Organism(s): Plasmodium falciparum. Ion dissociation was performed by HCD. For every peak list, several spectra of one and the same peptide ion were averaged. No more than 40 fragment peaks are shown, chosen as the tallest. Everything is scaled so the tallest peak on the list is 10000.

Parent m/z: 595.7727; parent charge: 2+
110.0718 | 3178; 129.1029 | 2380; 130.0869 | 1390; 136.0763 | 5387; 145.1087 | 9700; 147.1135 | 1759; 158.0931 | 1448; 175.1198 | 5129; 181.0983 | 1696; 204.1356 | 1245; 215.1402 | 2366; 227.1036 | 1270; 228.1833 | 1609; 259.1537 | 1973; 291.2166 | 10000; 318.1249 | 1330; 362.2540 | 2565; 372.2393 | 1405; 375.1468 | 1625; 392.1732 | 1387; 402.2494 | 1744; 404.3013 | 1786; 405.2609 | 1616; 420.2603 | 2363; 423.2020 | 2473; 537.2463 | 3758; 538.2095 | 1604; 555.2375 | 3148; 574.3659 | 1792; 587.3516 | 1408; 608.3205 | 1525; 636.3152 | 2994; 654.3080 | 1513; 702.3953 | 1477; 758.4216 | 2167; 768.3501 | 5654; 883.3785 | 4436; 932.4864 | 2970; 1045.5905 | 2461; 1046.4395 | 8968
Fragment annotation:
136.0763	imm(Y)
145.1087	tag ion
158.0931	y1-NH3
175.1198	y1
318.1249	y2-NH3
375.1468	y3-NH3
392.1732	y3
423.2020	b2
537.2463	b3
538.2095	y4-NH3
555.2375	y4
608.3205	a4
636.3152	b4
654.3080	y5
768.3501	y6
883.3785	y7
Proposed sequence: [+144.1021]-YDNVYGC[+57.0215]R
ID confidence: 0.99
Runners-up: n/a
Modified residues: an iTRAQ 4-plex tag on the N-terminus and carbamidomethylation on C7
Monoisotopic mass: 1189.5308 Da
Explained intensity: 46%
Source protein: Adenosylhomocysteinase (PFE1050w, P50250)
Organism: Plasmodium falciparum